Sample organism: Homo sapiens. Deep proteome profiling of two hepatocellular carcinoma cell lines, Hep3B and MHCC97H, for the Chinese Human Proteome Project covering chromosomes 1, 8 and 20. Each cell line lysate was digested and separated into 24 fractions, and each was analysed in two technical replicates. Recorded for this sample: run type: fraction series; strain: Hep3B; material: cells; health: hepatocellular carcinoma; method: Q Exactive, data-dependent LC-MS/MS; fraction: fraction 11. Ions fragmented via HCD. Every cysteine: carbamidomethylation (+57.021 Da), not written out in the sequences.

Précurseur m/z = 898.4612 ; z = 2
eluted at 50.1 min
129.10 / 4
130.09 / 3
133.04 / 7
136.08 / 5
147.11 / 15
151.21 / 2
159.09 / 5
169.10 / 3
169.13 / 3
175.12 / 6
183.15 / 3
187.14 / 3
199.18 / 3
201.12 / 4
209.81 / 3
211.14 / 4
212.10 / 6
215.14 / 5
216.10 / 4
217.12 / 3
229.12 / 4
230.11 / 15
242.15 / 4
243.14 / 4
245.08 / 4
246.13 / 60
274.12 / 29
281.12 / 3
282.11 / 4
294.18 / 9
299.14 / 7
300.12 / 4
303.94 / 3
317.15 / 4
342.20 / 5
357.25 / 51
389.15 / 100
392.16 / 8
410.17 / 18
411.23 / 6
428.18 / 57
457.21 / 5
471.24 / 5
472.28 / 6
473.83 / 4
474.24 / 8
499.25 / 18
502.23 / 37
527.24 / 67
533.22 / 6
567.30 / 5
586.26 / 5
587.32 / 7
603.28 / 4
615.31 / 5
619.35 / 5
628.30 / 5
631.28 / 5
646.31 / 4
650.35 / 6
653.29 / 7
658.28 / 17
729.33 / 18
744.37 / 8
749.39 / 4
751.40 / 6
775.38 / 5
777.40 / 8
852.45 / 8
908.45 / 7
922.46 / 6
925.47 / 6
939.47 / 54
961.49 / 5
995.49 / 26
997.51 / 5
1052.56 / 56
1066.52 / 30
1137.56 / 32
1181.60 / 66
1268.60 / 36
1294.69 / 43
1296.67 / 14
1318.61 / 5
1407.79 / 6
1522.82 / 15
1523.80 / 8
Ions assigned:
129.10: y1-H2O
130.09: y1-NH3
133.04: a1
147.11: y1
201.12: internal LS
215.14: internal LE-CO
216.10: internal TN
229.12: internal LD
243.14: internal LE
246.13: a2
274.12: b2
294.18: y2
299.14: internal TTN-H2O
317.15: internal TTN
342.20: internal LDL
389.15: b3
471.24: internal DLLE
502.23: b4
615.31: b5
650.35: y5
744.37: b6
751.40: y6
852.45: y7
922.46: y8-NH3
939.47: y8
1052.56: y9
1181.60: y10
1294.69: y11
1407.79: y12
1522.82: y13
Rank 1: CLDLLELSTTNEIFK (99%)
Modifications: only the fixed ones; Formula: C79H130N18O27S; Mass error: +0.3 ppm; Protein: Utrophin (UTRN, P46939); Protein's organism: Homo sapiens; Order not shown by the fragments: C1-L2, N11-I13